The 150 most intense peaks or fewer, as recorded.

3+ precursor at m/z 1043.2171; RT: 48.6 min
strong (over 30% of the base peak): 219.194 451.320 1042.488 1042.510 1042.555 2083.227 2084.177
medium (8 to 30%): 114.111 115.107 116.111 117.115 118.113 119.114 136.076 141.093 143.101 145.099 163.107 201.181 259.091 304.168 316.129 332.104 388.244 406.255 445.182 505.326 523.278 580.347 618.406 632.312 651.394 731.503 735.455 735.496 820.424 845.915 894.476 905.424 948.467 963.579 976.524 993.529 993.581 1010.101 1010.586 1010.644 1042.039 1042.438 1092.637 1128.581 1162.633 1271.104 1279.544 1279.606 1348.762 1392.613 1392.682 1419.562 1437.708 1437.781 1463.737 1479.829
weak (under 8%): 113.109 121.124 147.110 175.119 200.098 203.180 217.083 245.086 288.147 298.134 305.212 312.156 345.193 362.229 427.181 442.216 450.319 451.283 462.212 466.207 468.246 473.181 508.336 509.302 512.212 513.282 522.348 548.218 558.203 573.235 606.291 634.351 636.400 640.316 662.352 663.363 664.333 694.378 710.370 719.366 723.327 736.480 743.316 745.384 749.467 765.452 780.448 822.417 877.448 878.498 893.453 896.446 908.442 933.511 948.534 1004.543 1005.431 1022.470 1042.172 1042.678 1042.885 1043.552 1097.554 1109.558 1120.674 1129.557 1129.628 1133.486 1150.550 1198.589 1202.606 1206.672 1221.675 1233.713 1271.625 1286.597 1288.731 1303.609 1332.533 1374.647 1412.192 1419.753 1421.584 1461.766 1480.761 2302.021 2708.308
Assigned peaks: y1 at 451.320, y3 at 651.394, y4 at 780.448, y5 at 894.476, y7 at 1092.637, y8 at 1221.675, y10 at 1437.708, b1 at 362.229, b3 at 662.352, b4 at 719.366, b5 at 820.424, b6 at 948.467, b8 at 1150.550, b9 at 1279.606, b10 at 1392.682, y5-NH3 at 877.448, y6-NH3 at 976.524, y10-H2O at 1419.753, y10-H2O++ at 710.370, b10-H2O at 1374.647, a3 at 634.351, whole tag at 305.212, reporter ion at 113.109, reporter ion at 114.111, reporter ion at 115.107, reporter ion at 116.111, reporter ion at 117.115, reporter ion at 118.113, reporter ion at 119.114
Match: (itraq8)-GNWGTQSDEIAQVTDEVVNEAEK(itraq8)
Confidence in the match: 99%
Mass error: +23.3 ppm | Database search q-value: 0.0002 | Neutral mass: 3126.629 Da | Stretches of unproven order: N2-W3, S7-D8, A11-V13, T14-D15, A21-E22

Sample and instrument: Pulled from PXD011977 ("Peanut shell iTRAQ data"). This one is from Arachis hypogaea. Recorded for this sample: run type: fraction series; material: shell; extract: high-pH reversed-phase peptide fraction; itraq channels: mixed treatment conditions. The digestion used trypsin. Tandem mass spectra were obtained on TripleTOF 5600.